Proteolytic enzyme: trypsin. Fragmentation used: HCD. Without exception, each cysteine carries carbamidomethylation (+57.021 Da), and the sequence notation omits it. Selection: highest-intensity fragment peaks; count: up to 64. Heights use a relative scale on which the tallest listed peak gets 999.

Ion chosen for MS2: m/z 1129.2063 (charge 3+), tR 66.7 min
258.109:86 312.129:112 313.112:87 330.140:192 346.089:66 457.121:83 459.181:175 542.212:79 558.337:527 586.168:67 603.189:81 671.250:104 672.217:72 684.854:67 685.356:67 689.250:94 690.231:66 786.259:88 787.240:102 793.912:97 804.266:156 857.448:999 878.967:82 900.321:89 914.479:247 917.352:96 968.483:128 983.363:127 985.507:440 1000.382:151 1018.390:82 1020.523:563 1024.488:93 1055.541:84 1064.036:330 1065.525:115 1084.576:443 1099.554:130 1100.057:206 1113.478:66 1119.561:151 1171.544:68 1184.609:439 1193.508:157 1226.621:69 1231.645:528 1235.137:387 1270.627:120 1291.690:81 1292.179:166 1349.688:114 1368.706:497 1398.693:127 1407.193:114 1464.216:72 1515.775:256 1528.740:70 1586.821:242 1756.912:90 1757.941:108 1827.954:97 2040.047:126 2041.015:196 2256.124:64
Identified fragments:
558.337 y5
857.448 y8
985.507 y9
1084.576 y10
1231.645 y11
1368.706 y12
684.854 y12++
1515.775 y13
1586.821 y14
793.912 y14++
1756.912 y16
878.967 y16++
1827.954 y17
914.479 y17++
2040.047 y19
1020.523 y19++
1064.036 y20++
1099.554 y21++
1184.609 y23++
1235.137 y24++
1464.216 y28++
1528.740 y29++
330.140 b3
459.181 b4
804.266 b7
917.352 b8
1018.390 b9
968.483 y9-NH3
1119.561 y22-NH3++
1226.621 y24-NH3++
312.129 b3-H2O
313.112 b3-NH3
672.217 b6-NH3
786.259 b7-H2O
787.240 b7-NH3
900.321 b8-NH3
1000.382 b9-H2O
1113.478 b10-H2O
258.109 internal QE
346.089 internal DDD
685.356 y12++ 13C
1100.057 y21++ 13C
ID: NSQEDDDLTIGASPDAGLAFHFVQPSDANVVR
Match confidence: 99%
Modifications: none
Matched intensity: 80%
Cleavages seen: 18 of 31
Neutral mass: 3384.597 Da
Order taken from the database: N1-Q3, I10-G11, P14-D15, G17-L18, P25-D27, A28-R32